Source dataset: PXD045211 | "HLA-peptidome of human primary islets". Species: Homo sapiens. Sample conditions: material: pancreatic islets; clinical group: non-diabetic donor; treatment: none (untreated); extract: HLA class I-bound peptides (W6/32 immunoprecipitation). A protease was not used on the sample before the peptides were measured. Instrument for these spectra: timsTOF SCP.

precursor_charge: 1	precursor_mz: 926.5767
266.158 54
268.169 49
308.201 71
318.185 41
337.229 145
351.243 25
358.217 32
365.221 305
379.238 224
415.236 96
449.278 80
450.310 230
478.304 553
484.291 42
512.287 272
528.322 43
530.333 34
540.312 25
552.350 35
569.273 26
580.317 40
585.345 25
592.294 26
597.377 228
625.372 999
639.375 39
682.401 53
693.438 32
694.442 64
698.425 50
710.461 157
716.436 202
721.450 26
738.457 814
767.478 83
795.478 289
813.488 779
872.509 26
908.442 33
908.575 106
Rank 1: LPPAVFLGL
Chance of being right: 99%
Modifications: none | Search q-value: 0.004 | Source protein: Farnesyl pyrophosphate synthase (FDPS, P14324) | Species: Homo sapiens | Precursor neutral mass: 925.569 Da
Assigned peaks:
  625.372 b6
  738.457 b7
  813.488 y8
  478.304 b5
  365.221 internal PPAV
  795.478 b8
  512.287 internal PPAVF
  450.310 a5
  597.377 a6
  379.238 b4
  716.436 y7
  710.461 a7
  415.236 internal PAVF
  767.478 a8
  449.278 y4
  308.201 b3
  268.169 internal PAV
  528.322 internal PAVFL
  318.185 internal AVF
  585.345 internal PAVFLG
  351.243 a4